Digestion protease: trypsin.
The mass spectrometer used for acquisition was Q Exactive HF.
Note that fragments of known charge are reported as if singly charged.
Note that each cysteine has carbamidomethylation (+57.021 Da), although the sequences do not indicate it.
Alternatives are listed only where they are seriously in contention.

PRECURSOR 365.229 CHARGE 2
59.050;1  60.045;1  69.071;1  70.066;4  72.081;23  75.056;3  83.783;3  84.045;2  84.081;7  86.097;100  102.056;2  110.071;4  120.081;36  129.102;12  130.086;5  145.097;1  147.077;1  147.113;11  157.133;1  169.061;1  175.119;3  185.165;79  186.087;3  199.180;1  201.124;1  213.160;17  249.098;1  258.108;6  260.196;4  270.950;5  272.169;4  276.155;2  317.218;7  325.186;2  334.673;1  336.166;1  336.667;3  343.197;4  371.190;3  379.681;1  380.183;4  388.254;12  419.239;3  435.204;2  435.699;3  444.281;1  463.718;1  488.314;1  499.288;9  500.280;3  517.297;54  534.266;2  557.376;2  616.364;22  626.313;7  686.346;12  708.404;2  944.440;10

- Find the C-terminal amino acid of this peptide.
  The residue is lysine (K).

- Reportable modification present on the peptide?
  No modification to report.

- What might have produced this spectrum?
  LVEAGLK
Match confidence: high, 99%

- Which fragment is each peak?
  72.081 is immonium V; 84.045 is immonium E-H2O; 84.081 is immonium K-NH3; 86.097 is immonium L/I; 102.056 is immonium E; 129.102 is y1-H2O; 130.086 is y1-NH3; 147.113 is y1; 185.165 is a2; 213.160 is b2; 258.108 is EAG internal; 260.196 is y2; 317.218 is y3; 371.190 is EAGL internal; 388.254 is y4; 499.288 is y5-H2O; 517.297 is y5; 616.364 is y6